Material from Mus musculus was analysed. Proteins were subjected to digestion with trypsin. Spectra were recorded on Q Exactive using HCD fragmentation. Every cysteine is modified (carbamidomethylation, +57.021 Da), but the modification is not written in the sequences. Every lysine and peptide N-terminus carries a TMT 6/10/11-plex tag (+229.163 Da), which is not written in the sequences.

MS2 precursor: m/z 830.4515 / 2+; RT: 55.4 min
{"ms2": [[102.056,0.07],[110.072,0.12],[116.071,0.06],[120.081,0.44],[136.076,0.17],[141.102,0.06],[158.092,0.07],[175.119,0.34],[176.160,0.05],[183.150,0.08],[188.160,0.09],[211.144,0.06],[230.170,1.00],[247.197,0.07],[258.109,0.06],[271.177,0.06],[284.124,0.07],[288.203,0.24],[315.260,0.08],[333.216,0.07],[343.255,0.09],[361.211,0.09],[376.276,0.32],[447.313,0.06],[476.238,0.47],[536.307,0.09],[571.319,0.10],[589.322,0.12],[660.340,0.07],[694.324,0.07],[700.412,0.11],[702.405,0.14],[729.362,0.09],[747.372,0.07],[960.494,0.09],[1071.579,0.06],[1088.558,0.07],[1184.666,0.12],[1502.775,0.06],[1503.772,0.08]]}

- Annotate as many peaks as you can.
  175.12: y1 +R | 700.41: y7 | 1071.58: y10 +LEE | 1184.67: y11 +L | 361.21: b1 +M | 476.24: b2 +D | 589.32: b3 +L | 702.41: b4 +L | 960.49: b6 +EE | 1088.56: b7 +Q | 158.09: y1-NH3 | 333.22: a1 | 102.06: immonium E | 230.17: cleaved tag

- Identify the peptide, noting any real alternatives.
  MDLLEEQVAGAVR - 99%